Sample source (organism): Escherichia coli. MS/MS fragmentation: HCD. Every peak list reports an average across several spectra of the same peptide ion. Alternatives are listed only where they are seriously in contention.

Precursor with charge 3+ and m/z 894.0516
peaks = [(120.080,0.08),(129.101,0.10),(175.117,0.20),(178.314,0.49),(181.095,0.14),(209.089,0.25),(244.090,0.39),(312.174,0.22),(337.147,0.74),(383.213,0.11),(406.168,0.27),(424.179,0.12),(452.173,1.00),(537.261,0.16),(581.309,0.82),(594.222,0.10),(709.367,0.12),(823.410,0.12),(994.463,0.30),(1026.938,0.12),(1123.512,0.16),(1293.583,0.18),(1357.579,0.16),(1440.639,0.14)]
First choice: Q[Gln->pyro-Glu]PQDIDTM[Oxidation]FTFSM[Oxidation]EGNNQPTAHR (high)
PTMs: cyclisation to pyroglutamate on Q1, oxidation on M8 and oxidation on M13 | Explained intensity: 81% | Bonds covered: 12 of 22 | From protein: NADH-quinone oxidoreductase subunit G (nuoG, P33602)
Fragment matches:
- 175.117: y1
- 312.174: y2
- 383.213: y3
- 581.309: y5
- 709.367: y6
- 823.410: y7
- 994.463: y9
- 1123.512: y10
- 1357.579: y12
- 209.089: b2
- 337.147: b3
- 452.173: b4
- 1293.583: y12-CH4SO
- 1440.639: y13-CH4SO
- 181.095: a2
- 424.179: a4
- 244.090: QD internal
- 120.080: F immonium